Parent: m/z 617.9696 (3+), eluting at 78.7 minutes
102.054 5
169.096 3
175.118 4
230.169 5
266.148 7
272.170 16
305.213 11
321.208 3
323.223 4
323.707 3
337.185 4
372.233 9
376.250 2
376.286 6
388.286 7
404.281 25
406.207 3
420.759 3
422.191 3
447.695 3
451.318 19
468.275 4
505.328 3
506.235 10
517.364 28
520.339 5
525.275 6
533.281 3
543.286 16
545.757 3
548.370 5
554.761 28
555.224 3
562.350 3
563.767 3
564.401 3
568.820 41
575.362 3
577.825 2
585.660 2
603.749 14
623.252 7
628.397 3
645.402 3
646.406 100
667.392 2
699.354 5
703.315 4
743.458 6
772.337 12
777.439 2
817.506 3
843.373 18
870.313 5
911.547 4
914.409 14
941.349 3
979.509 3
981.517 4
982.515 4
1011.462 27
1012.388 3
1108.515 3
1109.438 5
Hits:
1. (tmtpro)-VIEPPAAS(ph)C(cam)PSSPR (likely, 75%)
2. (tmtpro)-VIEPPAASC(cam)PSS(ph)PR (long shot, 20%)
Observed mass: 1850.887 Da
Ion assignments for the first candidate: imm E at 102.054 | int. PA at 169.096 | y1 at 175.118 | int. PPA at 266.148 | y2 at 272.170 | whole tag at 305.213 | int. PPAA at 337.185 | a1 at 376.286 | b1 at 404.281 | y8-H3PO4++ at 422.191 | y10-H3PO4++ at 506.235 | b2 at 517.364 | y5-H2O at 525.275 | y5 at 543.286 | y11-H3PO4++ at 554.761 | y10++ at 555.224 | y11++ at 603.749 | b3-H2O at 628.397 | b3 at 646.406 | y6 at 703.315 | b4 at 743.458 | y7-H3PO4 at 772.337 | y8-H3PO4 at 843.373 | y7 at 870.313 | b6 at 911.547 | y9-H3PO4 at 914.409 | y8 at 941.349 | y10-H3PO4 at 1011.462 | y9 at 1012.388 | y11-H3PO4 at 1108.515 | y10 at 1109.438

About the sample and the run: Phosphoproteomics runs (pSer/pThr/pTyr) of TMT-labelled multiplexed samples, acquired in several TMT batches, each fractionated before LC-MS. Recorded for this sample: fraction: 6. Protease: trypsin. The peptide ions were fragmented by HCD.